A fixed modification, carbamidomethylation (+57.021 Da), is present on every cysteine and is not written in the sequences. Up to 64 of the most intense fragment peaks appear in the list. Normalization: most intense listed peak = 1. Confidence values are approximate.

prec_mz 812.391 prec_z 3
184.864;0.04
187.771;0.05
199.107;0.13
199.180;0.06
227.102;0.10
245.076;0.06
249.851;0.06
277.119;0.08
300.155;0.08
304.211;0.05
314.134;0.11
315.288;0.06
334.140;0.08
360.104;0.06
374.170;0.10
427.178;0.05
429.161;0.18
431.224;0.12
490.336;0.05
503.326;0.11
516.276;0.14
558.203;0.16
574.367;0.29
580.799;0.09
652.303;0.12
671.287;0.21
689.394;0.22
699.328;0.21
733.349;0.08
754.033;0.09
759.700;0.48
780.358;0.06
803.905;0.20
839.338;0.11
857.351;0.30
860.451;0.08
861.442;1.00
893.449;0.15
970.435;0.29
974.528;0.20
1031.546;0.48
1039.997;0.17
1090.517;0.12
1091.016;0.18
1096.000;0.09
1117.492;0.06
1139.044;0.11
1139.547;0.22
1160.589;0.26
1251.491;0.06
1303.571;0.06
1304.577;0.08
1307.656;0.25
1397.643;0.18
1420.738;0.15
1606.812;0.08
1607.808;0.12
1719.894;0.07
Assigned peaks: [(503.326, "y4"), (574.367, "y5 +A"), (689.394, "y6 +D"), (861.442, "y8 +GD"), (431.224, "y8++"), (974.528, "y9 +I"), (1031.546, "y10 +G"), (516.276, "y10++"), (1160.589, "y11 +E"), (580.799, "y11++"), (1307.656, "y12 +F"), (1420.738, "y13 +L"), (1606.812, "y15 +GE"), (803.905, "y15++"), (1719.894, "y16 +L"), (860.451, "y16++"), (1039.997, "y19++ +DDE"), (1090.517, "y20++ +T"), (1139.044, "y21++ +P"), (759.700, "y21+++"), (199.107, "internal-PT"), (245.076, "internal-DE"), (277.119, "internal-FE"), (300.155, "internal-ELG"), (314.134, "internal-PTD"), (334.140, "internal-FEG"), (360.104, "internal-DDE"), (429.161, "internal-PTDD"), (558.203, "internal-PTDDE"), (671.287, "internal-PTDDEL"), (1091.016, "y20++ iso1"), (1139.547, "y21++ iso1"), (1607.808, "y15 iso1")]
Assignment: SAPTDDELGELFEGIGDDASIRK (prob. 0.99)
Modifications: none
Intensity explained: 71%
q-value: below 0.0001
From protein: Maintenance of telomere capping protein 1 (CTHT_0074470, G0SI47)
Location: 10-32
Organism: Chaetomium thermophilum

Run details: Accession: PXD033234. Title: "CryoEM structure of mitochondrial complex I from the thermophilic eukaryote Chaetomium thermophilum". Taxonomy: Thermochaetoides thermophila. The sample: material: purified mitochondrial complex I. Protease used: trypsin. Fragmentation: HCD; instrument: Orbitrap Fusion Lumos.